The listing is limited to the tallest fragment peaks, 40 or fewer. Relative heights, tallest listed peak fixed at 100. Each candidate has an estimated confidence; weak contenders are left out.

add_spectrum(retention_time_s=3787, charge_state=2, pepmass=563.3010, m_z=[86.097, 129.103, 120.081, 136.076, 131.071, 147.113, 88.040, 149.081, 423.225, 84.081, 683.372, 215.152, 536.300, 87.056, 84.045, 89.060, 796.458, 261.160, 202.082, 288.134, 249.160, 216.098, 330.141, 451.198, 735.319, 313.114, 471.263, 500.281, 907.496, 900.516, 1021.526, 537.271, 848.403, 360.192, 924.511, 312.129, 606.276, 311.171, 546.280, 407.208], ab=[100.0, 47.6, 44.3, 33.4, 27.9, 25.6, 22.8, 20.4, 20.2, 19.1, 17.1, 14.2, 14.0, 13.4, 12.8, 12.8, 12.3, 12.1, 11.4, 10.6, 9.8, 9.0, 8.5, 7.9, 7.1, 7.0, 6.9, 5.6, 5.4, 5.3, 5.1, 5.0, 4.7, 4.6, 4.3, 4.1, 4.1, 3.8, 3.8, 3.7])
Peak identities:
* 147.113 = y1 +K
* 423.225 = y3 +FE
* 536.300 = y4 +L
* 683.372 = y5 +F
* 796.458 = y6 +L
* 924.511 = y7 +Q
* 202.082 = b2 +NS
* 330.141 = b3 +Q
* 129.103 = y1-H2O
* 907.496 = y7-NH3
* 312.129 = b3-H2O
* 313.114 = b3-NH3
* 87.056 = a1
* 216.098 = int SQ
* 261.160 = int LF
* 537.271 = int FLFE
* 84.045 = immonium E-H2O
* 84.081 = immonium K-NH3
* 86.097 = immonium L/I
* 120.081 = immonium F
Sequences that fit:
1) NSQLFLFEK: firm
Modifications: none
Calculated monoisotopic mass: 1124.5866 Da
Precursor error: +0.7 ppm
Intensity explained: 65%
Cleavages seen: 6 of 8
Source protein: ubiquitinyl hydrolase 1 (PF3D7_1408700, Q8IM09)
Position in protein: 1017-1025
Neutral mass: 1124.587 Da
Order not fixed by the main ion series: N1-S2, F7-E8

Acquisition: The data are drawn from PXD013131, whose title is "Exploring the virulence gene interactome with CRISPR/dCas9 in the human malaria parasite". Source organism: Plasmodium falciparum 3D7. Sample conditions: strain: 3D7. Protease: trypsin. Instrument: Q Exactive HF-X (fragmentation by HCD).